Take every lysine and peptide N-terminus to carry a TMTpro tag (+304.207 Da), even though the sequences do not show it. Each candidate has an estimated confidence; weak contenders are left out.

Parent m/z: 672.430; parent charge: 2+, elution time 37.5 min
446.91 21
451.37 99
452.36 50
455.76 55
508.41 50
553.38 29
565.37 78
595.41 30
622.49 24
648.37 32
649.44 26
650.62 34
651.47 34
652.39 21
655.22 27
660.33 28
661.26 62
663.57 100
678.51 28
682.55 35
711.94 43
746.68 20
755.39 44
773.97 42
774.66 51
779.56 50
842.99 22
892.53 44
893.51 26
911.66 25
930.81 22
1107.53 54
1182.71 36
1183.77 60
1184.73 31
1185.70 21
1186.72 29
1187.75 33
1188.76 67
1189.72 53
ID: FTILGGK, probability 0.99
Elemental formula: C51[13C]14H108N10[15N]4O15
Explained intensity: 33%
Bond coverage: 6 of 6
Neutral mass: 1342.845 Da
Order not shown by the fragments: none
Peaks accounted for:
prec-H2O++ 663.57
y1 451.37
y3 565.37
y2 508.41
b4 779.56
y6 892.53
b3-H2O 648.37
b2 553.38
y4 678.51
y6++ 446.91

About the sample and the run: Sample organism: Homo sapiens. The sample: strain: HEK293T; material: cultured cells; extract: AHA-labelled newly synthesized proteins, streptavidin enrichment. Enzyme used for proteolysis: trypsin. Recorded with CID fragmentation (instrument: Orbitrap Fusion Lumos). Fragment tolerance: 0.5 m/z.